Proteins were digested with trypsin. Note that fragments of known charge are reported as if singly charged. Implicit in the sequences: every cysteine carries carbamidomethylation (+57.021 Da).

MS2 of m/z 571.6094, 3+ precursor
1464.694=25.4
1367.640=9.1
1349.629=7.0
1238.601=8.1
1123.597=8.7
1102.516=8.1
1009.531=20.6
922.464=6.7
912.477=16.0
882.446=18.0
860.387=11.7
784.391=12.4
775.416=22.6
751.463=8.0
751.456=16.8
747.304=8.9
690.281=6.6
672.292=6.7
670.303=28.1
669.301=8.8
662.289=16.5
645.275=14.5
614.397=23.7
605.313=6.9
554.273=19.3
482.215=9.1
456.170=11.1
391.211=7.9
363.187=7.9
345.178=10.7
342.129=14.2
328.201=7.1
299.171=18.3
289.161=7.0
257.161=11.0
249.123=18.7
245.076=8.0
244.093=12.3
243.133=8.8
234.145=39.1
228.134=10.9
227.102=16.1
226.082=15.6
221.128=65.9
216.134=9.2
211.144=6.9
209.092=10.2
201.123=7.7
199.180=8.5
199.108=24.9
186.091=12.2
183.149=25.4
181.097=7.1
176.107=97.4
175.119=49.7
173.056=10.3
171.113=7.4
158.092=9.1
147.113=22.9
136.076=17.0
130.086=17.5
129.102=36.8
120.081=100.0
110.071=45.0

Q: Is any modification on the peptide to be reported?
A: Nope.

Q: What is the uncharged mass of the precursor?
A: Result 1711.806 Da; calc: (m/z − 1.00728) × 3.

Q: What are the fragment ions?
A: {"147.11": "y1+", "234.15": "y2+", "363.19": "y3+", "605.31": "y5+", "775.42": "y7+", "912.48": "y8+", "1009.53": "y9+", "1238.60": "y11+", "1367.64": "y12+", "1464.69": "y13+", "249.12": "b2+", "129.10": "y1-H2O+", "130.09": "y1-NH3+", "216.13": "y2-H2O+", "345.18": "y3-H2O+", "1349.63": "y12-H2O+", "221.13": "a2+", "342.13": "internal-PED", "456.17": "internal-PEDN", "690.28": "internal-PEDNPH", "110.07": "Imm-H", "120.08": "Imm-F"}

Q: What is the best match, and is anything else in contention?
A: FTPEDNPHGLLEESK, 99%

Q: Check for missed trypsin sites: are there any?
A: It has none.